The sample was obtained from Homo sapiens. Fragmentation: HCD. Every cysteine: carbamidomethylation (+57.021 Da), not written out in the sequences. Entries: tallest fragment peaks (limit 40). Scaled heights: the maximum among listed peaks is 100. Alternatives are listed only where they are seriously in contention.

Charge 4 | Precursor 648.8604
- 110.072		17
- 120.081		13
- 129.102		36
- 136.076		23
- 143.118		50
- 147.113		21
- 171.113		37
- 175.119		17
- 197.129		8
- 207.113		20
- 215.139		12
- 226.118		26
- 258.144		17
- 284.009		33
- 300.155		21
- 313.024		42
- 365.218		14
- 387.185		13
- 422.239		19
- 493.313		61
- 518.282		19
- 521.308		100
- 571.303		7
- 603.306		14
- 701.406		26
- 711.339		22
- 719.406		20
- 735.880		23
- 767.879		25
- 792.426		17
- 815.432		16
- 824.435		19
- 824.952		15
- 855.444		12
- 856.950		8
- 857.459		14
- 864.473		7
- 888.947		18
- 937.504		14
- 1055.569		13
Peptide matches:
1. PPGLGVPTPQTLQLHSLTHVIEEK isolated at M+1: good, 85%
2. PPGLGVPTPQTLQ[Deamidated]LHSLTHVIEEK: speculative, 5%
Modified residues: none
Chemical formula: C117H191N31O35
Backbone bonds with an ion: 8 of 23
Protein match: Septin-12 (SEPTIN12, Q8IYM1)
Location: 79-102
Species: Homo sapiens
Measured neutral mass: 2591.412 Da (M+1 peak)
Marked peaks, assuming the first:
- 110.072		17 [imm. H]
- 120.081		13 [unassigned]
- 129.102		36 [y(1)-H2O+]
- 136.076		23 [unassigned]
- 143.118		50 [unassigned]
- 147.113		21 [y(1)+]
- 171.113		37 [unassigned]
- 175.119		17 [unassigned]
- 197.129		8 [unassigned]
- 207.113		20 [unassigned]
- 215.139		12 [unassigned]
- 226.118		26 [unassigned]
- 258.144		17 [y(2)-H2O+]
- 284.009		33 [unassigned]
- 300.155		21 [unassigned]
- 313.024		42 [unassigned]
- 365.218		14 [b(4)+]
- 387.185		13 [y(3)-H2O+]
- 422.239		19 [b(5)+]
- 493.313		61 [a(6)+]
- 518.282		19 [y(4)+]
- 521.308		100 [b(6)+]
- 571.303		7 [unassigned]
- 603.306		14 [unassigned]
- 701.406		26 [b(8)-H2O+]
- 711.339		22 [unassigned]
- 719.406		20 [b(8)+]
- 735.880		23 [unassigned]
- 767.879		25 [unassigned]
- 792.426		17 [unassigned]
- 815.432		16 [unassigned]
- 824.435		19 [unassigned]
- 824.952		15 [unassigned]
- 855.444		12 [y(7)+]
- 856.950		8 [unassigned]
- 857.459		14 [unassigned]
- 864.473		7 [p+++]
- 888.947		18 [unassigned]
- 937.504		14 [unassigned]
- 1055.569		13 [y(9)+]